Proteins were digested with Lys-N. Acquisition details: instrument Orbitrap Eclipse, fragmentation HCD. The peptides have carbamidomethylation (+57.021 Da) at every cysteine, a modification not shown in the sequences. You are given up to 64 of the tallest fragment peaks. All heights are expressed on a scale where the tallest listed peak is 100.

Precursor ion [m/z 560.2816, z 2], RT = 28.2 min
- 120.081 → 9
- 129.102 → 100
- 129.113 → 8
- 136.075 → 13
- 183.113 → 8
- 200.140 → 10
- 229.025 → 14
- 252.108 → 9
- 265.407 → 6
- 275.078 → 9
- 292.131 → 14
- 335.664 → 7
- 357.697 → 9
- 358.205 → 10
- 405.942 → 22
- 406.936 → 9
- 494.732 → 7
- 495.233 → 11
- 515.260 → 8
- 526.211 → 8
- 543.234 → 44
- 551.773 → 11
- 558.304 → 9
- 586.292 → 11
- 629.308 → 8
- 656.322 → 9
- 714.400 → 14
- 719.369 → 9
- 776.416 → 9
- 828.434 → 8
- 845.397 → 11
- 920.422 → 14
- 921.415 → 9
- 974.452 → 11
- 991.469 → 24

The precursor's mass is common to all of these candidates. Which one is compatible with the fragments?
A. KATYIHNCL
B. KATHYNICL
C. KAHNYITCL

KATYIHNCL, choice A.

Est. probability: 99%
Interpreted peaks: imm. Y 136.075 | b2-NH3 183.113 | b2 200.140 | internal-HN 252.108 | internal-NC 275.078 | y2 292.131 | b6^2 357.697 | b8^2 494.732 | internal-TYIH 515.260 | y4-NH3 526.211 | y4 543.234 | precursor-NH3^2 551.773 | y5 656.322 | b6 714.400 | b7 828.434 | y7 920.422 | y8-NH3 974.452 | y8 991.469